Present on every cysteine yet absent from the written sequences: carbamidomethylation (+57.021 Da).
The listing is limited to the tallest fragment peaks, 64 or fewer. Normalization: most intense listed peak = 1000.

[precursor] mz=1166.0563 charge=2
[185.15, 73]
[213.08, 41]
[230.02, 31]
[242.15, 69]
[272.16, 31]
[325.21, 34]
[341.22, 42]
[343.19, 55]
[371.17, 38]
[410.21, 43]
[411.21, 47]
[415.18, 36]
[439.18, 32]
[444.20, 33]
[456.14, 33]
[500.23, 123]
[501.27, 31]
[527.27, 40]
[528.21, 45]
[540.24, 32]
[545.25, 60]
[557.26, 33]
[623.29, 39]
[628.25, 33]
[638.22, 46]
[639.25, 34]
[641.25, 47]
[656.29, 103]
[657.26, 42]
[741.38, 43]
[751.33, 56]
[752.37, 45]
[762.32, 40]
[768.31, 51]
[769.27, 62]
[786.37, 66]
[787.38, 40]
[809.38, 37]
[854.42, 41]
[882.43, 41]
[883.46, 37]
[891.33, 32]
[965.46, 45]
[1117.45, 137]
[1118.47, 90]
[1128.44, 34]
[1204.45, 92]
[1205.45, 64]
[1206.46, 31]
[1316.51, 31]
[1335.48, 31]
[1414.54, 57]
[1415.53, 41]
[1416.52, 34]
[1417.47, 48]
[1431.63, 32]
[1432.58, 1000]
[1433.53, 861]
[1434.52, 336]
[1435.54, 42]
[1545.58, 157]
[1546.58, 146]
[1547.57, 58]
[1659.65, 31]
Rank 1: LQTTDNLLPMSPEEFDEVSR(+10.01)
Est. probability: 99%
Could also be: none
Calculated mass: 2330.0976 Da
Error: +0.2 ppm
Explained intensity: 67%
Bonds covered: 14 of 19
Protein's organism: Homo sapiens
Precursor neutral mass: 2330.098 Da
Residues the ladder does not order: L1-Q2, D5-L7, P12-E13, F15-D16
Ions assigned:
- 185.15: y1
- 242.15: b2
- 272.16: y2
- 325.21: b3-H2O
- 343.19: b3
- 371.17: y3
- 444.20: b4
- 500.23: y4
- 501.27: y4 isotope
- 656.29: b6-NH3
- 657.26: b6-NH3 isotope
- 762.32: y6
- 768.31: b7-H2O
- 769.27: b7-NH3
- 786.37: b7
- 787.38: b7 isotope
- 882.43: b8-NH3
- 891.33: y7
- 1117.45: y9
- 1118.47: y9 isotope
- 1204.45: y10
- 1205.45: y10 isotope
- 1335.48: y11
- 1414.54: y12-H2O
- 1432.58: y12
- 1433.53: y12 isotope
- 1545.58: y13
- 1546.58: y13 isotope

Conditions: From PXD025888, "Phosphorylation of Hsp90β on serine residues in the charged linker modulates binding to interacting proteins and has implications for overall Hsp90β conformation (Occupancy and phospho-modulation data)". Sampled organism(s): Homo sapiens. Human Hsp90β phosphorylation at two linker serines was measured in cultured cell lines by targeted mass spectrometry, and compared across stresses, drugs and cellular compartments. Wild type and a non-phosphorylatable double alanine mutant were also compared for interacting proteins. Mass spectrometer: Orbitrap Fusion. Fragment m/z values are accurate only to about 0.5.